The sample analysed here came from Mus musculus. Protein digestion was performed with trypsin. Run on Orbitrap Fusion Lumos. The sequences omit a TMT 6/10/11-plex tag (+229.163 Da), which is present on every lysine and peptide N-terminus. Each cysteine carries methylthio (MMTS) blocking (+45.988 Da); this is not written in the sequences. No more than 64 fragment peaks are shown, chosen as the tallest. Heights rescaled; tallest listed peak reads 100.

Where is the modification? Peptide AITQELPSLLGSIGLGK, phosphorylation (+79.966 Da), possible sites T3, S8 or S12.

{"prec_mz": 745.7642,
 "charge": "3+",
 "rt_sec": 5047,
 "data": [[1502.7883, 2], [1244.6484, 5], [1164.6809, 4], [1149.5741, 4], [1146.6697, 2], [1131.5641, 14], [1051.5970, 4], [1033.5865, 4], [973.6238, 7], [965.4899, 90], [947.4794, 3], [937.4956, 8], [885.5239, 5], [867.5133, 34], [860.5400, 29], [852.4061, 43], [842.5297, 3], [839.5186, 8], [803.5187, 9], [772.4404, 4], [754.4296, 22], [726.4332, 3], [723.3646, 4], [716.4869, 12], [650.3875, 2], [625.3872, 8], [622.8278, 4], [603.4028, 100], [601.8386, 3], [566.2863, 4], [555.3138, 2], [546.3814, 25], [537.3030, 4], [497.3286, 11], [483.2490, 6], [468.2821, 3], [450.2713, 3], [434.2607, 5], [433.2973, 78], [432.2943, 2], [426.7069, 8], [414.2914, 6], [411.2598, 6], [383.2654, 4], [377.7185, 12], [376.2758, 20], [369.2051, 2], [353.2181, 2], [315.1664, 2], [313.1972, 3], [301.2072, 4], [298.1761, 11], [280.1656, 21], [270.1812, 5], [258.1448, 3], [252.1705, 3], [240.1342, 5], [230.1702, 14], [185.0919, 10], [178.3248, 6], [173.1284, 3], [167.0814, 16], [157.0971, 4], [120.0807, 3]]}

T3 bears the modification, and the peptide is AIT[+79.9663]QELPSLLGSIGLGK. What is seen for b4+ at 723.3646, b5+ at 852.4061 and b6+ at 965.4899 fits T3 and does not fit S8. The assignment to T3 agrees with b5+ at 852.4061, y7+ at 860.5400 and b6+ at 965.4899, while the assignment to S12 does not.

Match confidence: high, 99%
Annotation:
- PS-CO internal, 157.0971
- PS-H2O internal, 167.0814
- PS internal, 185.0919
- whole tag, 230.1702
- LGS-H2O internal, 240.1342
- LGS internal, 258.1448
- LPS-H2O internal, 280.1656
- LPS internal, 298.1761
- b1+, 301.2072
- GSIG internal, 315.1664
- y1+, 376.2758
- LPSL internal, 411.2598
- b2+, 414.2914
- y2+, 433.2973
- PSLLG internal, 468.2821
- b3-H3PO4+, 497.3286
- y3+, 546.3814
- PSLLGS internal, 555.3138
- y4+, 603.4028
- b4-H3PO4+, 625.3872
- y5+, 716.4869
- b4+, 723.3646
- b5-H3PO4+, 754.4296
- y6+, 803.5187
- y7-H2O+, 842.5297
- b5+, 852.4061
- y7+, 860.5400
- b6-H3PO4+, 867.5133
- a6+, 937.4956
- b6-H2O+, 947.4794
- b6+, 965.4899
- y8+, 973.6238
- b8-H3PO4+, 1051.5970
- b8-H2O+, 1131.5641
- b8+, 1149.5741
- b9-H3PO4+, 1164.6809
- b9-H2O+, 1244.6484